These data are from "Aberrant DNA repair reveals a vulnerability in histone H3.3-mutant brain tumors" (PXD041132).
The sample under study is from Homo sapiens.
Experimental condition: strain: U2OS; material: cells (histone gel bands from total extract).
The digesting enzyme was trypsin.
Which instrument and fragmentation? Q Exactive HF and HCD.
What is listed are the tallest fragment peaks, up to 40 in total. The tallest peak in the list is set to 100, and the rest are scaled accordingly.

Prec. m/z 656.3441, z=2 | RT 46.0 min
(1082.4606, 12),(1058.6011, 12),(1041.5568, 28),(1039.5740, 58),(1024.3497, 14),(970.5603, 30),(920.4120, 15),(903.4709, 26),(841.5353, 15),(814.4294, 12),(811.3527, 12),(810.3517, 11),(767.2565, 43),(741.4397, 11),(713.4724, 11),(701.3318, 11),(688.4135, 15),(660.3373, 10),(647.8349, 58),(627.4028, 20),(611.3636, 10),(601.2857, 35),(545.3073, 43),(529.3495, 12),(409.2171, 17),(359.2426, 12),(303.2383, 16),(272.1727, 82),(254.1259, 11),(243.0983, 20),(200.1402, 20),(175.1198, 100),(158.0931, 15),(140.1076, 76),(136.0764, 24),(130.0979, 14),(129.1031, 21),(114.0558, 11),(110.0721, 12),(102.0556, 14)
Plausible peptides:
1. NRNLLYEYAR - good, 90%
Modifications: none
Formula: C58H90N18O17
Theoretical neutral mass: 1310.6731 Da
Precursor error: +0.4 ppm
Neutral mass: 1310.674 Da
Interpreted peaks: 175.1198 y1, 647.8349 prec-17(2+), 1041.5568 y8, 903.4709 b7, 136.0764 imm. Y, 409.2171 y3, 158.0931 y1-17, 102.0556 imm. E, 701.3318 y5, 254.1259 b2-17, 611.3636 b5